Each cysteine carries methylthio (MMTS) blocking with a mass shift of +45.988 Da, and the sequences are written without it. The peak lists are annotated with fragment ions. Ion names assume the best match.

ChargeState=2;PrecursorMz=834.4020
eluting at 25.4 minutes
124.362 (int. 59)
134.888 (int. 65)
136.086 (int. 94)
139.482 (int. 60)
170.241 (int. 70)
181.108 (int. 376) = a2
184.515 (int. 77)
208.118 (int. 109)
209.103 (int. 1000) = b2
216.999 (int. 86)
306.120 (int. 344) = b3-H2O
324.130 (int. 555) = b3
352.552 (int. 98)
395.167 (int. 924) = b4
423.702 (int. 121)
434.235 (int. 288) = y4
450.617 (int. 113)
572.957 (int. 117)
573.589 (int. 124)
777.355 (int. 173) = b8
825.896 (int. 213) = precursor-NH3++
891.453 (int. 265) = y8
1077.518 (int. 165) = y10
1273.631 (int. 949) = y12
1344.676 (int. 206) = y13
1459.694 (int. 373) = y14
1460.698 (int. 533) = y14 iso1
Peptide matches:
- HADAPVADLQTDATSR, probability 90%
Modified residues: none
Formula: C68H110N22O27
Intensity explained: 84%
Source protein: Keratin-associated protein 19-2-like isoform X1 (LOC103514844, A0A1S4EIP7)
Position in protein: 34-49
Protein's organism: Diaphorina citri

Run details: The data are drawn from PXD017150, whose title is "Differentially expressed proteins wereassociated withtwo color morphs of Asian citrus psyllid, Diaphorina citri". The sample originates from Diaphorina citri. Proteins were cut into peptides with trypsin. Acquired on Q Exactive.